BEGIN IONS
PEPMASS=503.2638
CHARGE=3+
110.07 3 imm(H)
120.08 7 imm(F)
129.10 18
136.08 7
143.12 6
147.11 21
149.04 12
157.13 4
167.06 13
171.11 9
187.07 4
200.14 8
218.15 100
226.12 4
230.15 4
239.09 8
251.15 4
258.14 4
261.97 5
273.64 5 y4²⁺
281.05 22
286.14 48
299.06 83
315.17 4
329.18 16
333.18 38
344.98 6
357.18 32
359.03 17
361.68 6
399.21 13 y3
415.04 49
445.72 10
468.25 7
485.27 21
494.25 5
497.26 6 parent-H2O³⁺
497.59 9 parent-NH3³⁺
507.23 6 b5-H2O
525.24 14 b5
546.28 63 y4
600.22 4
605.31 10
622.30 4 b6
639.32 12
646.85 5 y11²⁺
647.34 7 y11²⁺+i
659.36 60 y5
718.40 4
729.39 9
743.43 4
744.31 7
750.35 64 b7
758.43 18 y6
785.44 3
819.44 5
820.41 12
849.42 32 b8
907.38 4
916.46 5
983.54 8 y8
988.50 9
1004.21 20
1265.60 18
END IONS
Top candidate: [+57.0215]-ASHTAPQVLFSHR - uncertain, 50%; else ASH[+57.0215]TAPQVLFSHR - outside chance, 10%; else something unlisted - uncertain, 40%
Measured neutral mass: 1506.770 Da

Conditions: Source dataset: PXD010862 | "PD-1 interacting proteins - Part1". The biological material was derived from Mus musculus. Sample details: material: CD4+ effector T cells; extract: Strep-Tactin affinity purification of PD-1 complexes. Protease: trypsin. Data were collected on Orbitrap Fusion Lumos. The peak lists were processed by MaxQuant, which moves fragments of known charge to their 1+ m/z.